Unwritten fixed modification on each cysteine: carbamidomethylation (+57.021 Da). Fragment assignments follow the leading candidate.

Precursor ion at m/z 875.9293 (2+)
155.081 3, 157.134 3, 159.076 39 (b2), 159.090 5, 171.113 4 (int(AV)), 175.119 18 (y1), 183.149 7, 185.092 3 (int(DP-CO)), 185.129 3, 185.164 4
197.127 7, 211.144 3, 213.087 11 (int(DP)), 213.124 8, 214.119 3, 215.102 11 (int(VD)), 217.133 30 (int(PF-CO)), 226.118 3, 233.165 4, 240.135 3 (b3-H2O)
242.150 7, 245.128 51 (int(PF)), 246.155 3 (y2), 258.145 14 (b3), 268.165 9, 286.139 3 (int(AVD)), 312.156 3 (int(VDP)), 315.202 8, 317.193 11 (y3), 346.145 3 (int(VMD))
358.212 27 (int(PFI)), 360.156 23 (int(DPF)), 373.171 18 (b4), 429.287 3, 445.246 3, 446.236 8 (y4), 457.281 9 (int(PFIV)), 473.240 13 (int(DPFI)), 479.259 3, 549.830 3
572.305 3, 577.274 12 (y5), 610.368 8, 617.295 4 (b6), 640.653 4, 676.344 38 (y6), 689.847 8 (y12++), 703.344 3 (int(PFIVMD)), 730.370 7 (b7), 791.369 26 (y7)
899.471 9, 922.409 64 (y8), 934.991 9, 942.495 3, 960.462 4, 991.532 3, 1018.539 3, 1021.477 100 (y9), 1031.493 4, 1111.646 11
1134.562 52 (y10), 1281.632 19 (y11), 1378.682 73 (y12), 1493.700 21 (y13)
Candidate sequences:
1) SAVDPFIVMDVMEAAR (prob. 0.99)
Modified residues: none | Monoisotopic mass: 1749.8430 Da | Precursor error: +0.6 ppm | Share of listed intensity explained: 83% | Backbone bonds with an ion: 14 of 15 | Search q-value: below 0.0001 | Protein: Aminotransferase (SPO2589, Q5LQA4)

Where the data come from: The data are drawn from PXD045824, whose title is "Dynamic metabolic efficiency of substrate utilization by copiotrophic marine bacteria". Species in the dataset: Alteromonas macleodii and Ruegeria pomeroyi DSS-3. Recorded for this sample: strain: DSS-3; material: cells; medium: acetate. Digested with trypsin. Tandem mass spectra were obtained on Orbitrap Fusion.